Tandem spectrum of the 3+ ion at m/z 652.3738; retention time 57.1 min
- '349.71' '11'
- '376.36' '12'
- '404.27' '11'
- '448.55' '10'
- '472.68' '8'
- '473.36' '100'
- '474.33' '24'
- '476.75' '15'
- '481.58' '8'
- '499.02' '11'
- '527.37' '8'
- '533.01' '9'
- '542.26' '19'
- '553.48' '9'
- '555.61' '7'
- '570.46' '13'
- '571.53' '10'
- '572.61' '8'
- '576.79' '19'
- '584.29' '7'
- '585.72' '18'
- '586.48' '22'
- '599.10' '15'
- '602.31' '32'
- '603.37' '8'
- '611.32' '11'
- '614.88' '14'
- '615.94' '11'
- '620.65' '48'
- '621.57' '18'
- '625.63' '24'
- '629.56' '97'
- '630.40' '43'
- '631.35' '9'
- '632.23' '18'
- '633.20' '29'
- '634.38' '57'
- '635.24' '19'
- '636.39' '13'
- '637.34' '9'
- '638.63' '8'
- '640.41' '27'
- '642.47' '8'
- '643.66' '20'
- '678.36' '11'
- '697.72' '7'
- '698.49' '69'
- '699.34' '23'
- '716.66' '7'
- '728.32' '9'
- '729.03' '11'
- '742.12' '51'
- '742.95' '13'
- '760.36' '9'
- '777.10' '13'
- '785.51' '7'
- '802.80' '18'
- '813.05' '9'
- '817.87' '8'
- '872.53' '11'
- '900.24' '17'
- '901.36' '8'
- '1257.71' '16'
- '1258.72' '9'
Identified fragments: y1 at 376.36 | y2 at 473.36 | y4 at 698.49 | y4²⁺ at 349.71 | y6 at 872.53 | b3 at 570.46 | b6²⁺ at 448.55 | b7²⁺ at 499.02 | b9²⁺ at 585.72 | b10 at 1257.71 | b10²⁺ at 629.56 | b11²⁺ at 678.36 | b12²⁺ at 742.12 | y3-NH3 at 584.29 | b3-NH3 at 553.48 | b10-H2O²⁺ at 620.65 | b8²⁺ or a3 at 542.26 | y2 isotope at 474.33 | y4 isotope at 699.34 | b10 isotope at 1258.72
Peptide candidates:
  [TMT6plex]-RALPNNTSSSPQPK[TMT6plex] 99%
Formula: C78[13C]8H145N23[15N]2O26
Theoretical neutral mass: 1954.1002 Da
Share of listed intensity explained: 46%
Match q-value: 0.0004
From protein: Cellular tumor antigen p53 (TP53, P04637)
Residues: 306-319
Taxon: Homo sapiens
Measured neutral mass: 1954.100 Da
Stretches of unproven order: R1-L3, P4-N6

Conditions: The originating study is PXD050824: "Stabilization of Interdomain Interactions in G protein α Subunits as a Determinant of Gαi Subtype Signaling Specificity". Organism of origin: Homo sapiens. Protease: trypsin. Fragment spectra were generated by CID and measured on Orbitrap Fusion. Fragment m/z values are accurate only to about 0.5.